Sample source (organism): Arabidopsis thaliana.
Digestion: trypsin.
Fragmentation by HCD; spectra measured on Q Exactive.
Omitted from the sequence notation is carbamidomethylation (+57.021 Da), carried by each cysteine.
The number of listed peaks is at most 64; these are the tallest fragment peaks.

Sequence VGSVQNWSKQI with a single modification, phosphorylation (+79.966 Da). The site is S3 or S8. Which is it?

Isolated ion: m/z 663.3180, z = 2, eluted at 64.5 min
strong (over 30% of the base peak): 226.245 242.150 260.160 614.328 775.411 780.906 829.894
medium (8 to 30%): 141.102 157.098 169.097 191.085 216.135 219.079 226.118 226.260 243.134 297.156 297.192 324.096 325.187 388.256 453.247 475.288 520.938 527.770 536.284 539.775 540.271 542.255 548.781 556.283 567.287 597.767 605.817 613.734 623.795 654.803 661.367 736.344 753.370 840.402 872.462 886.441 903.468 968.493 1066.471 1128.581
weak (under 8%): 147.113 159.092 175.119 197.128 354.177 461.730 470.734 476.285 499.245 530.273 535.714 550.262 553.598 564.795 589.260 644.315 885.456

On the basis of y4 at 475.288, y6 at 775.411 and y7 at 903.468, the site that fits is S3, not S8. S3 carries the modification: VGS(+79.97)VQNWSKQI.

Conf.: 0.99
Identified fragments: 260.160 -> y2, 388.256 -> y3, 475.288 -> y4, 661.367 -> y5, 775.411 -> y6, 903.468 -> y7, 157.098 -> b2, 324.096 -> b3, 1066.471 -> b9, 597.767 -> b10^2+, 242.150 -> y2-H2O, 243.134 -> y2-NH3, 885.456 -> y7-H2O, 886.441 -> y7-NH3, 536.284 -> y9-H3PO4^2+, 1128.581 -> y10-H3PO4, 564.795 -> y10-H3PO4^2+, 226.118 -> b3-H3PO4, 325.187 -> b4-H3PO4, 453.247 -> b5-H3PO4, 567.287 -> b6-H3PO4, 753.370 -> b7-H3PO4, 840.402 -> b8-H3PO4, 968.493 -> b9-H3PO4, 548.781 -> b10-H3PO4^2+, 589.260 -> b10-NH3^2+, 614.328 -> parent-H3PO4^2+, 654.803 -> parent-NH3^2+, 216.135 -> int SK, 530.273 -> int WSKQ, 159.092 -> immonium W